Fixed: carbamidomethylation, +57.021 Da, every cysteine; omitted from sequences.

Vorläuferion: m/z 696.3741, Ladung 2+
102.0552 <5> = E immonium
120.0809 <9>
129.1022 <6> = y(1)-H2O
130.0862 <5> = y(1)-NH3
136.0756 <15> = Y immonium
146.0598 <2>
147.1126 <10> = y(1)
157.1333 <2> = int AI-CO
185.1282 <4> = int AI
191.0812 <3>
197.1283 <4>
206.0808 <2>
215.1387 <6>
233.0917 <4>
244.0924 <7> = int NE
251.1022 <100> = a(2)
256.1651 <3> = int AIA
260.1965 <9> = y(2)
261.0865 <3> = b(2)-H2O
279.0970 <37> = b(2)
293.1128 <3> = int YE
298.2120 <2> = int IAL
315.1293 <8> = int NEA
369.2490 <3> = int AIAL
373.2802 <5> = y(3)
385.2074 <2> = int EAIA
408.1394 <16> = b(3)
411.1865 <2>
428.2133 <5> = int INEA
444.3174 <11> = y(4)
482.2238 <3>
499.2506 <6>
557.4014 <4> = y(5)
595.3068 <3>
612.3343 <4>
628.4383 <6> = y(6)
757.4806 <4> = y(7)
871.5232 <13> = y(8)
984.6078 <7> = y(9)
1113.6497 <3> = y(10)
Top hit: DYEINEAIALLK
Confidence: 0.99
Mods: none | Formula: C63H102N14O21 | Mass error: -0.5 ppm | Protein match: Large ribosomal subunit protein uL1 (rplA, B6ENR6) | Position in protein: 20-31 | Species: Aliivibrio salmonicida | Order not shown by the fragments: D1-Y2

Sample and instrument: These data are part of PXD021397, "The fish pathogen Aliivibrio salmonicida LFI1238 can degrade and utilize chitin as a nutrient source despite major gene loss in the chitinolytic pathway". Derived from Aliivibrio salmonicida LFI1238. Sample conditions: strain: LFI1238; medium: minimal medium with 1% beta-chitin as sole carbon source; time: mid-exponential phase. Protein cleavage by trypsin. Acquired on Q Exactive with HCD.